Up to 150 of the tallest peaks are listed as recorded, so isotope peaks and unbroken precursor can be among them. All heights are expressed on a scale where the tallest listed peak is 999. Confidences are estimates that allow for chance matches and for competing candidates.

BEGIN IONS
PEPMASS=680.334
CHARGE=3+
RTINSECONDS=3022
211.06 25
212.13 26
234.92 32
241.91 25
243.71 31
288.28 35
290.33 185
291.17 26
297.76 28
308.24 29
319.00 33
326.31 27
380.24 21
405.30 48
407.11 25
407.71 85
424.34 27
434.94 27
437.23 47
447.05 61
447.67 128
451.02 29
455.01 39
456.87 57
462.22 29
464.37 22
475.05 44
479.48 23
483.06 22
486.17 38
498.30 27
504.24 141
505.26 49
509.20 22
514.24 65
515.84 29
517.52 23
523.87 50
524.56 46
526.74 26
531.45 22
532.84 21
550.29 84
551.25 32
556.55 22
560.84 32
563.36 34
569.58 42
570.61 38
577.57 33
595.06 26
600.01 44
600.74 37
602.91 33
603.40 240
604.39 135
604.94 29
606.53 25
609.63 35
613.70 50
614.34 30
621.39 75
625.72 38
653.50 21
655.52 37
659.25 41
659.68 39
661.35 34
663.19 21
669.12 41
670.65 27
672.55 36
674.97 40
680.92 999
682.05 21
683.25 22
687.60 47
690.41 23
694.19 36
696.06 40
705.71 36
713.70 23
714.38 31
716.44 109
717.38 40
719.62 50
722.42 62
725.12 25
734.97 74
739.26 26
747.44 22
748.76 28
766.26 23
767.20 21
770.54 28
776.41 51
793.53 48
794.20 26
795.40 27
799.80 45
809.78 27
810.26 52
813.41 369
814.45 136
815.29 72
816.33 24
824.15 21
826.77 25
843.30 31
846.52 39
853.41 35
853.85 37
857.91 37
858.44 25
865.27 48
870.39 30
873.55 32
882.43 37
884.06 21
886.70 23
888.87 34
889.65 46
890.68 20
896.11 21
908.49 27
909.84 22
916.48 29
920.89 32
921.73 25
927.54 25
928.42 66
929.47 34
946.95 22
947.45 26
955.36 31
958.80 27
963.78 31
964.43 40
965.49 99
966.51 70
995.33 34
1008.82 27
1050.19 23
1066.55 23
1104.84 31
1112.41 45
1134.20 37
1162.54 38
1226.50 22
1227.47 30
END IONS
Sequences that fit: {"GIHELATADGM(ox)NPLVVDDR": 0.99}
Mods: oxidation on M11 | Formula: C85H139N25O31S | Intensity explained: 27% | Bonds covered: 14 of 18 | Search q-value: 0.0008 | Peptide ends: one end was not made by the enzyme | Residues the ladder does not order: G1-H3, A8-D9, D18-R19
Peak labels: 290.33 is y2+ +DR | 405.30 is y3+ +D | 504.24 is y4+ +V | 603.40 is y5+ +V | 716.44 is y6+ +L | 813.41 is y7+ +P | 927.54 is y8+ +N | 659.25 is y12++ | 308.24 is b3+ +GIH | 437.23 is b4+ +E | 550.29 is b5+ +L | 621.39 is b6+ +A | 722.42 is b7+ +T | 908.49 is b9+ +AD | 455.01 is b9++ | 965.49 is b10+ +G | 1226.50 is b12+ +M(ox)N | 947.45 is b10-H2O+ | 505.26 is y4+ 13C | 551.25 is b5+ 13C | 717.38 is y6+ 13C | 814.45 is y7+ 13C | 966.51 is b10+ 13C

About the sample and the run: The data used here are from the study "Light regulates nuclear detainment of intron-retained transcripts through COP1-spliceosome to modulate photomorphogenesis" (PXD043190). Sample species: Arabidopsis thaliana. The sample was digested using trypsin. The measurements used Orbitrap Fusion as the mass spectrometer and HCD for fragmentation. Low-resolution MS/MS; allow 0.5 m/z on fragment masses.